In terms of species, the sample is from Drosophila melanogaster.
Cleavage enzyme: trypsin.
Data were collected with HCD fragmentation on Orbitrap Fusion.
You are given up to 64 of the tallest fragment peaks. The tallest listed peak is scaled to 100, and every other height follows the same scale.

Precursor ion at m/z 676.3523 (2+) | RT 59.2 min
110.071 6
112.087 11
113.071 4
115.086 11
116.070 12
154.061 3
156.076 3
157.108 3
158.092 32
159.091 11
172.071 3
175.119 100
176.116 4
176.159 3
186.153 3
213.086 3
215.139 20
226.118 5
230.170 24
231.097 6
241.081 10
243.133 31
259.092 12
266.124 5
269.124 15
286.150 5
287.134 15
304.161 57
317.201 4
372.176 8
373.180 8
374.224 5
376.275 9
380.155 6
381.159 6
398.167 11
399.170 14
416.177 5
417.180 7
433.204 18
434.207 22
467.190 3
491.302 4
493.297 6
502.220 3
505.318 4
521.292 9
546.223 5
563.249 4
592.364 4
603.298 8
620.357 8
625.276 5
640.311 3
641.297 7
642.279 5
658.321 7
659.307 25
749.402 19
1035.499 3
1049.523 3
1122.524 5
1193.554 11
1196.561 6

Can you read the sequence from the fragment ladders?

Converting the precursor at m/z 676.3523 (2+) to neutral mass gives 1350.690 Da.

Start at 19.018 (water plus a proton) and follow the y series from the C-terminus:
y1 175.119: +156.101 = R
y(n) 603.298: +428.179 = an unassigned stretch
y(n) 1035.499: +432.201 = an unassigned stretch
Remainder from the last y ion to MH+: 316.20 = S with the terminal +229.16

b ions in order from the N-terminus, measured from a proton (1.007):
b1 317.201: +316.194 = S with the terminal +229.16
b2 374.224: +57.023 = G
b3 521.292: +147.068 = F
b4 620.357: +99.065 = V
b5 749.402: +129.045 = E
b7 1049.523: +300.121 = perhaps H + Y, or N + W (order unknown)
From the last b ion to the whole peptide (MH+ - H2O): 284.16 = perhaps Q + R (order unknown)

b 1049.523 plus y 175.119 differs from the neutral mass plus two protons by 128.06 = Q

From these steps alone: (tmt)-SGFVE{300.121}QR.

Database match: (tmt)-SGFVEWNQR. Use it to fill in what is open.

The gap of 300.121 is WN, calculated 300.122.
The peptide's calculated mass is 1350.688 Da.

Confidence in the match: 99%
Interpreted peaks: y1 175.119, y4 603.298, y8 1035.499, b1 317.201, b2 374.224, b3 521.292, b4 620.357, b5 749.402, b7 1049.523, y1-H2O 157.108, y1-NH3 158.092, y2-NH3 286.150, a3 493.297, a4 592.364, Imm-R-NH3 112.087, Imm-W 159.091, whole tag 230.170